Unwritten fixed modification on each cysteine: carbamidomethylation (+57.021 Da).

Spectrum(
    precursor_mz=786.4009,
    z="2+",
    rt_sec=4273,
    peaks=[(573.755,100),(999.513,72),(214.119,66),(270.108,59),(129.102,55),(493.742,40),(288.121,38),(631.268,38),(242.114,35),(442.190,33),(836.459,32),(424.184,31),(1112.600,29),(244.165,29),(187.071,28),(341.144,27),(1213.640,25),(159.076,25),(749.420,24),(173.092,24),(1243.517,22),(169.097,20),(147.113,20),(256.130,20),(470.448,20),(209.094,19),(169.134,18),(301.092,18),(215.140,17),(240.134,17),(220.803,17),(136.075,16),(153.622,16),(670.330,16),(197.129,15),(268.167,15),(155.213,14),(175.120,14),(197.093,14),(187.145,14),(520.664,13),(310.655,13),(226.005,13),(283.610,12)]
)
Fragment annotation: 129.10 is y1-H2O, 136.08 is imm(Y), 147.11 is y1, 159.08 is a2, 187.07 is b2, 244.17 is y2, 270.11 is b3-H2O, 288.12 is b3, 341.14 is b4-H2O, 442.19 is b5-H2O, 749.42 is y6, 836.46 is y7, 999.51 is y8, 1112.60 is y9, 1213.64 is y10
ID: DATATIYSFTEKPK
Confidence: 99%
Modified residues: none; Elemental formula: C71H110N16O24; Monoisotopic mass: 1570.7879 Da; Matched intensity: 43%; Bonds covered: 9 of 13; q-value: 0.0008; Observed mass: 1570.787 Da

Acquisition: The enzyme used for digestion was trypsin. Spectra were recorded on Q Exactive using HCD fragmentation.